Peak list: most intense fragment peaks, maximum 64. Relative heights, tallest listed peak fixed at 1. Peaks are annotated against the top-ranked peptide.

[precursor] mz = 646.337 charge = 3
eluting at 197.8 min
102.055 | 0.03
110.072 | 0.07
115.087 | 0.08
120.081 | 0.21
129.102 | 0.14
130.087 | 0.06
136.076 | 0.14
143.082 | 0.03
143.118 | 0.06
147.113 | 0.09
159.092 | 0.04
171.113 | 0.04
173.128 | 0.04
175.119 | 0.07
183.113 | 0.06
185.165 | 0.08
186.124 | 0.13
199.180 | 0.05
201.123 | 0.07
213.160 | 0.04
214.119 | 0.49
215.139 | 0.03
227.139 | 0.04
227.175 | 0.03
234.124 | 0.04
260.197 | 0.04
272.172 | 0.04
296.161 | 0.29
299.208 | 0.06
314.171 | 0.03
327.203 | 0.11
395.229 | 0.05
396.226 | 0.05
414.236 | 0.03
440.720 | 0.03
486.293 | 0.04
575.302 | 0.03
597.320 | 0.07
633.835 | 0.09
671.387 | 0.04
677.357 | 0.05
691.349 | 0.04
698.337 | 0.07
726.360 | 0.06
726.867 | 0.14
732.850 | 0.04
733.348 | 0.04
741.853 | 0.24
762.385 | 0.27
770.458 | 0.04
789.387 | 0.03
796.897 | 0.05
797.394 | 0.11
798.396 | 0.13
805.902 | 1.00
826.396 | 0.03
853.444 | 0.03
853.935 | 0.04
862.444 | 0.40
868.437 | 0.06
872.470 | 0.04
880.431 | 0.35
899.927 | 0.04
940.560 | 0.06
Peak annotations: 102.055 -> imm E, 115.087 -> internal-AA-CO, 129.102 -> y1-H2O, 130.087 -> y1-NH3, 136.076 -> imm Y, 143.082 -> internal-AA, 147.113 -> y1, 173.128 -> internal-IS-CO, 183.113 -> internal-IS-H2O, 186.124 -> a2, 199.180 -> internal-II-CO, 201.123 -> internal-IS, 214.119 -> b2, 227.175 -> internal-II, 296.161 -> internal-LEA-H2O, 299.208 -> a3, 314.171 -> internal-LEA, 327.203 -> b3, 396.226 -> b4-H2O, 414.236 -> b4, 575.302 -> y15^3, 597.320 -> y4, 633.835 -> y10^2, 691.349 -> y11^2, 726.360 -> y5, 726.867 -> y12^2, 762.385 -> y13^2, 796.897 -> y14-H2O^2, 797.394 -> y6, 805.902 -> y14^2, 853.444 -> y15-H2O^2, 853.935 -> y15-NH3^2, 862.444 -> y15^2, 868.437 -> y7
Plausible peptides: {"(+43.01)-GIISAADRLEAAEMYRK": "99%"}
PTMs: carbamylation on the N-terminus | Matched intensity: 67% | Bonds covered: 11 of 16 | Protein: Uridine 5'-monophosphate synthase (UMPS, P11172) | Organism: Homo sapiens | Observed mass: 1935.989 Da | Order not shown by the fragments: G1-I2, R8-E10, M14-R16

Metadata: The sample was sourced from Homo sapiens. The sample: material: cell line; strain: SNU119. Enzyme used for proteolysis: trypsin. Fragmentation was done with HCD.